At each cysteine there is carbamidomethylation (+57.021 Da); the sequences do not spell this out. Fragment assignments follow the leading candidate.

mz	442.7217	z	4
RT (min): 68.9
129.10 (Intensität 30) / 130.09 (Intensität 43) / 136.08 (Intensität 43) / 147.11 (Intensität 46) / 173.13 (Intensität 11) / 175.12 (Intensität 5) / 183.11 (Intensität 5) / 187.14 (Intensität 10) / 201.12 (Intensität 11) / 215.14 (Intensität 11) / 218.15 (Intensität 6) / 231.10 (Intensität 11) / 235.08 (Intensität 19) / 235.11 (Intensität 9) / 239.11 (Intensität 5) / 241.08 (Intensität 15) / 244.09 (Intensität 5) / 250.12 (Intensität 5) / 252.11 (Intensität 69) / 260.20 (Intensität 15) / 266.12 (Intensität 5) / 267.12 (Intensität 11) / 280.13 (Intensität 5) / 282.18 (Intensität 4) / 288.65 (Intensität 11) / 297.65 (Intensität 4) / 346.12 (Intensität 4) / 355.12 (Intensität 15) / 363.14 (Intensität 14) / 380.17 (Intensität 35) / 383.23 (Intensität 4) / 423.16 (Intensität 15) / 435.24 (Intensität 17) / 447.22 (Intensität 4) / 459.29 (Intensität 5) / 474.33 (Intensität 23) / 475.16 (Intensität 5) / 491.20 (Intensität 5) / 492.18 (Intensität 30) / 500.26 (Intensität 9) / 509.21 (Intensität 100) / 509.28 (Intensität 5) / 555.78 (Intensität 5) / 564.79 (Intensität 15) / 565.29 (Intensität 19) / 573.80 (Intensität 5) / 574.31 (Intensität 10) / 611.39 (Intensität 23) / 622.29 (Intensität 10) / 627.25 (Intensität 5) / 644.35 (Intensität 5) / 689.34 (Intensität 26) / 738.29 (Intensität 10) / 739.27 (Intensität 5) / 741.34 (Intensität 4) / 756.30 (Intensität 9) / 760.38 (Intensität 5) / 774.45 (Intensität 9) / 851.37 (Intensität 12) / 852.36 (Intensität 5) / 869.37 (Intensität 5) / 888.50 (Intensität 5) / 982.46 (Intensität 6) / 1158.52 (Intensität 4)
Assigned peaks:
- 129.10: y1-H2O
- 130.09: y1-NH3
- 136.08: imm(Y)
- 147.11: y1
- 187.14: y3++
- 215.14: int. TL
- 235.08: b2-NH3
- 239.11: int. HT
- 244.09: int. EN
- 252.11: b2
- 260.20: y2
- 266.12: int. HQ
- 363.14: b3-NH3
- 380.17: b3
- 474.33: y4
- 491.20: b4-H2O
- 492.18: b4-NH3
- 500.26: y8-H2O++
- 509.21: b4
- 564.79: y9-H2O++
- 565.29: y9-H2O++ isotope
- 573.80: y9++
- 611.39: y5
- 622.29: b5
- 774.45: y6
- 888.50: y7
What it could be:
#1 NHQEIEENYHTLIK - 0.99
Modifications: none; Elemental formula: C77H118N22O26; Calculated monoisotopic mass: 1766.8588 Da; Precursor mass error: -0.6 ppm; Matched intensity: 67%; Bonds covered: 11 of 13; Stretches of unproven order: N1-H2

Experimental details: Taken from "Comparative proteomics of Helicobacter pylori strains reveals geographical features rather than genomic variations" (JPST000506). Sample details: organism: Helicobacter pylori. The proteins underwent trypsin digestion.